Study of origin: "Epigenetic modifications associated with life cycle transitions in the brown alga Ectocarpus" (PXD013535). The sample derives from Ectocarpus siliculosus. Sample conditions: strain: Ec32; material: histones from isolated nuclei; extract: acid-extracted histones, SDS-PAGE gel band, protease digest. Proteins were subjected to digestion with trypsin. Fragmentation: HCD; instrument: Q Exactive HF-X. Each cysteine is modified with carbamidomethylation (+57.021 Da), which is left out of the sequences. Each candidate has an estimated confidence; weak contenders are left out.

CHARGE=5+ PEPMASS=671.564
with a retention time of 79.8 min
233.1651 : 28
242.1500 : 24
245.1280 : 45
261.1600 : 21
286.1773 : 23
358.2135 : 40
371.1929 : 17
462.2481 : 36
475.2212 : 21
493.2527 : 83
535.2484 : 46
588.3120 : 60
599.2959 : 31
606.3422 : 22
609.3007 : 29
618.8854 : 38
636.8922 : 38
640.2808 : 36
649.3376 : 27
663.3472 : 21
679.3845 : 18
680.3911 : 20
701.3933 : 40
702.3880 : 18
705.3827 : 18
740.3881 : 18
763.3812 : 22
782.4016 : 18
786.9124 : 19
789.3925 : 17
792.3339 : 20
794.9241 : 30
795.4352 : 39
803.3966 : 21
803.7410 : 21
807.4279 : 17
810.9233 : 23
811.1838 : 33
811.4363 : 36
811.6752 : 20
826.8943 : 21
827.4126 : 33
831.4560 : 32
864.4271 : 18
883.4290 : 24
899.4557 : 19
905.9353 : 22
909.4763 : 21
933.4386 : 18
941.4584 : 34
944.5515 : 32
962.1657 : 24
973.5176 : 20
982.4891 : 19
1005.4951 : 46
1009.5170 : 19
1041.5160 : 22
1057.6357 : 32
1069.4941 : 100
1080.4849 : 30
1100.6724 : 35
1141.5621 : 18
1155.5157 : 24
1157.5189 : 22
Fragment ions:
493.2527,y5
640.2808,y6 +M(ox)
1069.4941,y10
535.2484,y10^2
599.2959,y11^2 +K
826.8943,y16^2
905.9353,y18^2 +SA
941.4584,y19^2 +A
1005.4951,y20^2 +K
803.3966,y24^3
358.2135,b3 +IPF
973.5176,b28^3
701.3933,b6-H2O
Best hit: IPFLFTVKDLVAKASAGGNQVKPGFQM(ox)GGGFR - highly likely, 90%
Modifications: oxidation on M27; Elemental formula: C154H241N41O41S; Calculated mass: 3352.7754 Da; Backbone bonds with an ion: 11 of 31; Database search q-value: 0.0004; Protein match: Manganese stabilising protein (PsbO, D8LG03); Neutral mass: 3352.784 Da; Order not fixed by the main ion series: I1-F3, L4-K8, D9-A12, S15-A16, G17-V21, P23-Q26, G29-R32